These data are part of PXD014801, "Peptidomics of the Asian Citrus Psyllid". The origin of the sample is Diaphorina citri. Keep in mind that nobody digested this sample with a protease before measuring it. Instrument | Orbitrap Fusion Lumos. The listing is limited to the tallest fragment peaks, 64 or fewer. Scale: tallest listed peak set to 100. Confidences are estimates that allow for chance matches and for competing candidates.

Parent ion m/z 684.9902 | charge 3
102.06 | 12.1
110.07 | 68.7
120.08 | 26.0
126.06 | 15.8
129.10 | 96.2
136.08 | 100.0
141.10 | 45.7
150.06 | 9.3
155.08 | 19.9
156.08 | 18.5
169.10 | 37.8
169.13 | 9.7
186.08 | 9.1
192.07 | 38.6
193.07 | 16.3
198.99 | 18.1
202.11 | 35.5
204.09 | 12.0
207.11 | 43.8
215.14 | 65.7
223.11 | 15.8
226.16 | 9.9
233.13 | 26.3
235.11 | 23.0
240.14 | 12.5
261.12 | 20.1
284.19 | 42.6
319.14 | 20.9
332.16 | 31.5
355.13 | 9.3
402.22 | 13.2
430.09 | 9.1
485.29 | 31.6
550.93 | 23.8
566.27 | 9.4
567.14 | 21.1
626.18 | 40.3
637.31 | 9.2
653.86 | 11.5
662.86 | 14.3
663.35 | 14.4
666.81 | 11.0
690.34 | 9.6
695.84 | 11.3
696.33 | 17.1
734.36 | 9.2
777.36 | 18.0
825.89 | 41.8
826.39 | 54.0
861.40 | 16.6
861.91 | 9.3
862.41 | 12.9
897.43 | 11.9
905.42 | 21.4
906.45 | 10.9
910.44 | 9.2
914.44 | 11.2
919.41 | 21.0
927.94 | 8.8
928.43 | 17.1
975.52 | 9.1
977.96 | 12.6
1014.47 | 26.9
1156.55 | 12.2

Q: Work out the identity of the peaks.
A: 110.07 [immonium H] | 136.08 [immonium Y] | 207.11 [a2] | 235.11 [b2] | 240.14 [int. APA] | 319.14 [y2] | 332.16 [b3] | 566.27 [int. PYAYA] | 695.84 [y12++] | 696.33 [y12++ M+1] | 734.36 [b7] | 777.36 [y13++] | 825.89 [y14++] | 826.39 [y14++ M+1] | 861.40 [y15++] | 897.43 [b8] | 927.94 [b17-NH3++] | 1014.47 [y8] | 1156.55 [y10]

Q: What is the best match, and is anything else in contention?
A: YAPAPYAYAAPKYYGSHY [99%]

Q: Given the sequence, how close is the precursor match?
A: Error in ppm: +3.4 (calculated m/z 684.9879).